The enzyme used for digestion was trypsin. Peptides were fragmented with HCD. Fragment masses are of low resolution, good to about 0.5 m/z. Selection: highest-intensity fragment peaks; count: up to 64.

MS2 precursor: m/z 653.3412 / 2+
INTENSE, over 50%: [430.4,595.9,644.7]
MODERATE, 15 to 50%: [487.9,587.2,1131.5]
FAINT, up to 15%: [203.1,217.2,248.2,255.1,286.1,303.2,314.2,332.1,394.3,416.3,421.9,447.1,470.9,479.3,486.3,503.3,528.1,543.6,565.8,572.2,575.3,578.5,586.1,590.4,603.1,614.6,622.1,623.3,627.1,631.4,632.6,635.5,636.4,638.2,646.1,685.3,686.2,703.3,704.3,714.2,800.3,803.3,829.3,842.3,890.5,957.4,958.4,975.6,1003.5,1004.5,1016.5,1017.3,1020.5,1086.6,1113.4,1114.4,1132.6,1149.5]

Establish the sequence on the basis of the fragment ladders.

Precursor (2+) at m/z 653.3412: neutral mass 1304.668 Da.

Here is the y series, read from the C-terminus and starting from water plus a proton (19.018):
y2 303.2: +284.2 = maybe F + H, or H + M(+15.99), or K/Q + R; order not shown
y3 416.3: +113.1 = L/I
y4 503.3: +87.0 = S
y5 590.4: +87.1 = S
y6 703.3: +112.9 = L/I
Step from the last y ion to MH+: 602.4 = an unresolved gap

Reading the b ions from the N-terminus, with a proton (1.007) as the start:
b2 203.1: +202.1 = maybe A + M, or D + S, or T + T; order not shown
b3 332.1: +129.0 = E
b4 447.1: +115.0 = D
b5 603.1: +156.0 = R
b7 803.3: +200.2 = maybe A + E, or L/I + S, or T + V; order not shown
b8 890.5: +87.2 = S
b9 1003.5: +113.0 = L/I
b10 1131.5: +128.0 = K/Q
The gap from the last b ion to the whole peptide (MH+, less water) is 156.2, which corresponds to R

Reading, N- to C-terminus: <202.1>EDRLSSL(K/Q)R (unresolved stretches are given as masses). Read L as L or I.

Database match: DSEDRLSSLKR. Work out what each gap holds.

The gap of 202.1 is DS, calculated 202.059.
Whole peptide: calculated 1304.668 Da, measured 1304.668.

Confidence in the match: 0.99
Peak assignments: [(303.2, "y2"), (416.3, "y3"), (503.3, "y4"), (590.4, "y5"), (703.3, "y6"), (430.4, "y7++"), (487.9, "y8++"), (595.9, "y10++"), (203.1, "b2"), (332.1, "b3"), (447.1, "b4"), (603.1, "b5"), (803.3, "b7"), (890.5, "b8"), (1003.5, "b9"), (1131.5, "b10"), (286.1, "y2-NH3"), (957.4, "y8-NH3"), (314.2, "b3-H2O"), (586.1, "b5-NH3"), (575.3, "a5"), (587.2, "y10-H2O++ or y10-NH3++"), (644.7, "p-H2O++"), (704.3, "y6 iso1"), (958.4, "y8-NH3 iso1"), (1004.5, "b9 iso1"), (1132.6, "b10 iso1")]